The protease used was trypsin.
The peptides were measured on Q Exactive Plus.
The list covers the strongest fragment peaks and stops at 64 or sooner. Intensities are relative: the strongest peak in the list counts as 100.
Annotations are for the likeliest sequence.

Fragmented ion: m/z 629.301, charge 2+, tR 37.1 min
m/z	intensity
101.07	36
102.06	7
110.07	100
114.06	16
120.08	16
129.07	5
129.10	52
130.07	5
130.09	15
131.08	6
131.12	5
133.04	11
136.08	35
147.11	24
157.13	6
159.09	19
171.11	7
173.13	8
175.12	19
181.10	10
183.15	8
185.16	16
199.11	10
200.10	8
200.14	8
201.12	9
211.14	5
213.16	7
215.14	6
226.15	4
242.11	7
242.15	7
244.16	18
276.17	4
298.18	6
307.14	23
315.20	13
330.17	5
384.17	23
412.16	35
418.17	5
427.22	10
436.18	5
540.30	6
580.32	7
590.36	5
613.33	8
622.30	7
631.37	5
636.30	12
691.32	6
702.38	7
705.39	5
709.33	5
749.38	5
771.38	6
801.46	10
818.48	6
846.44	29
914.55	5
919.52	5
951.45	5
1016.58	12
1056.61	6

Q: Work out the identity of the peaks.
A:
m/z 147.11: y1
m/z 307.14: y2
m/z 436.18: y3
m/z 636.30: y5
m/z 749.38: y6
m/z 846.44: y7
m/z 412.16: b3
m/z 622.30: b5
m/z 709.33: b6
m/z 951.45: b8
m/z 129.10: y1-H2O
m/z 130.09: y1-NH3
m/z 418.17: y3-H2O
m/z 691.32: b6-H2O
m/z 384.17: a3
m/z 173.13: LS-CO internal
m/z 183.15: PL-CO internal
m/z 201.12: LS internal
m/z 211.14: PL internal
m/z 298.18: PLS internal
m/z 330.17: SLE internal
m/z 540.30: PLSLE internal
m/z 101.07: imm Q
m/z 102.06: imm E
m/z 110.07: imm H
m/z 133.04: imm C(cam)
m/z 136.08: imm Y

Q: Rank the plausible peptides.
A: [Gln->pyro-Glu]-QYHPLSLEC[Carbamidomethyl]K
Estimated confidence: 99%

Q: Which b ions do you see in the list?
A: b3, b5, b6 and b8.

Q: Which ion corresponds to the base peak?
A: The ion imm H accounts for m/z 110.07: the immonium ion of histidine.

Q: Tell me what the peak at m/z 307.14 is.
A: It is y2 at m/z 307.14: the last 2 residues (CK), charge 1+.